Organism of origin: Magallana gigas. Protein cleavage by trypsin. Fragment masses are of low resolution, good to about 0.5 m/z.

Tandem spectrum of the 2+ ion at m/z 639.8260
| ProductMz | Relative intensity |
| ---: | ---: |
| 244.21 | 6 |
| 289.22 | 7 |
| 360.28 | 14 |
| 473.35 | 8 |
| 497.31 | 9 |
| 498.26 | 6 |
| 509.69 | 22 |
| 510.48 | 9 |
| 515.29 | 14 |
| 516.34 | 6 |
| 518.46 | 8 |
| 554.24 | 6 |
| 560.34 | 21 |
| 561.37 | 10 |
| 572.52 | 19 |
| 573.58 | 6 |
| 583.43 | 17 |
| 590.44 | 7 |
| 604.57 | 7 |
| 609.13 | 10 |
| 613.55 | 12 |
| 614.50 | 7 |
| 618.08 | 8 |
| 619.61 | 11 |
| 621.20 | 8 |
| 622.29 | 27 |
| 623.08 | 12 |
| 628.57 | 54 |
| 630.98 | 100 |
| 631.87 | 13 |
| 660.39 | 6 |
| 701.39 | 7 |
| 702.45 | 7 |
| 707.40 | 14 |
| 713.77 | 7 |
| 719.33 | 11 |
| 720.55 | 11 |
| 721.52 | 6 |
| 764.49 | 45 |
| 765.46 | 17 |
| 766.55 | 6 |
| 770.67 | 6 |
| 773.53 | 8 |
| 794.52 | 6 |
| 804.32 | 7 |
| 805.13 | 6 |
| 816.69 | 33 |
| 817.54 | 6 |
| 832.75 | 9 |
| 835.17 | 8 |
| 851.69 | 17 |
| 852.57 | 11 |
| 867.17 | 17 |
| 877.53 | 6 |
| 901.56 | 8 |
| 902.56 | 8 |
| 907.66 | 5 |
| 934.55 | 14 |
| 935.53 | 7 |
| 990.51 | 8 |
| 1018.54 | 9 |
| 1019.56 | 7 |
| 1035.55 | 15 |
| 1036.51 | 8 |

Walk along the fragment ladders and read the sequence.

Precursor neutral mass is 1277.637 Da (m/z 639.8260, charge state 2+).

y series from the C-terminal end, starting value H2O + H+ (19.018):
y 289.22: +270.20 = a mass that would fit N + R
y 360.28: +71.06 = A
y 473.35: +113.07 = L/I
y 560.34: +86.99 = S
y 707.40: +147.06 = F
y 764.49: +57.09 = G
y 877.53: +113.04 = L/I
y 934.55: +57.02 = G
y 1035.55: +101.00 = T
Difference between MH+ and the last y ion: 243.09 = a mass that would fit D + K/Q, or E + N, or G + W, or R + S

b ions, from the N-terminus, starting at a proton (1.007):
b2 244.21: +243.20 = a mass that would fit D + K/Q, or E + N, or G + W, or R + S
b 515.29: +271.08 = a mass that would fit D + R
b 719.33: +204.04 = a mass that would fit F + G, or G + M(+15.99)
b 990.51: +271.18 = a mass that would fit D + R
Remainder from the last b ion to MH+ minus water: 270.12 = a mass that would fit N + R

Sequence with mass gaps: [243.20]TGLGFSLA[270.20]. L = Leu or Ile.

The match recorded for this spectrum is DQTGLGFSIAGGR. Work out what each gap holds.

Gap 243.20 -> DQ (243.086)
Gap 270.20 -> GGR (270.144)
Its calculated mass is 1277.636 Da, and the precursor gives 1277.637.

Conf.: very strong
Labelled peaks: {"244.21": "b2", "289.22": "y3", "360.28": "y4", "473.35": "y5", "497.31": "b5-H2O", "515.29": "b5", "516.34": "b5 M+1", "518.46": "y11 2+", "554.24": "b6-H2O", "560.34": "y6", "561.37": "y6 M+1", "630.98": "parent-H2O 2+", "701.39": "b7-H2O", "707.40": "y7", "719.33": "b7", "764.49": "y8", "765.46": "y8 M+1", "877.53": "y9", "901.56": "b9-H2O", "934.55": "y10", "935.53": "y10 M+1", "990.51": "b10", "1018.54": "y11-NH3", "1035.55": "y11", "1036.51": "y11 M+1"}